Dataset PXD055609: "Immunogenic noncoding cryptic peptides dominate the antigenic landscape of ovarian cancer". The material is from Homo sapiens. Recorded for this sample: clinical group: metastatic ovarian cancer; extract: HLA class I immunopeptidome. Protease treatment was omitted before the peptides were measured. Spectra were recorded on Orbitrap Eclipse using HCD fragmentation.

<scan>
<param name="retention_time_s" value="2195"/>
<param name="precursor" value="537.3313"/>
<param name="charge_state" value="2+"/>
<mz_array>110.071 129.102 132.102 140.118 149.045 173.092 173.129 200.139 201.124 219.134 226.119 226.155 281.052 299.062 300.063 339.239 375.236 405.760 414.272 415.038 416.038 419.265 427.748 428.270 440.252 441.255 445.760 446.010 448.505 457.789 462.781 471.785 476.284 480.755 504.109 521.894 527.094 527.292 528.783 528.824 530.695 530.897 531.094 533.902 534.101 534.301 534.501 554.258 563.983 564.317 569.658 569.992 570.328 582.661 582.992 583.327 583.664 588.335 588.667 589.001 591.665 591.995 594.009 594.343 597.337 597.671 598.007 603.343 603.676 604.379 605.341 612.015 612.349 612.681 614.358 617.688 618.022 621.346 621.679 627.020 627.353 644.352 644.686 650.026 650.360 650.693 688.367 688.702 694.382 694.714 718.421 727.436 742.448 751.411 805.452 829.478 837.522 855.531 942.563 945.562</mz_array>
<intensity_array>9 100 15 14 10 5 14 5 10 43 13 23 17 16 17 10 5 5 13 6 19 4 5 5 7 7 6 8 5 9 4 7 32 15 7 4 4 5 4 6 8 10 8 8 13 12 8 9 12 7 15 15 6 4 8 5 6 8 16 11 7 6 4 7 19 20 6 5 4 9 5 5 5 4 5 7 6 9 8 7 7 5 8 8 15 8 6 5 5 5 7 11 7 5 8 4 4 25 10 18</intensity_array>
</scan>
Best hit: KPLKSTSLSL
Certainty: confident, 99%
Modifications: none | Chemical formula: C48H88N12O15 | Share of listed intensity explained: 19% | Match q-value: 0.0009 | Source protein: Retinoblastoma-associated protein (RB1, P06400) | Position in protein: 640-649 | Organism: Homo sapiens | Precursor neutral mass: 1072.648 Da | Residues the ladder does not order: K4-S7
Assignments: 132.102 is y1 +L | 219.134 is y2 +S | 945.562 is y9 | 226.155 is b2 +KP | 339.239 is b3 +L | 742.448 is b7 | 855.531 is b8 +L | 428.270 is b8++ | 942.563 is b9 +S | 471.785 is b9++ | 201.124 is y2-H2O | 837.522 is b8-H2O | 419.265 is b8-H2O++ | 462.781 is b9-H2O++ | 528.824 is precursor-NH3++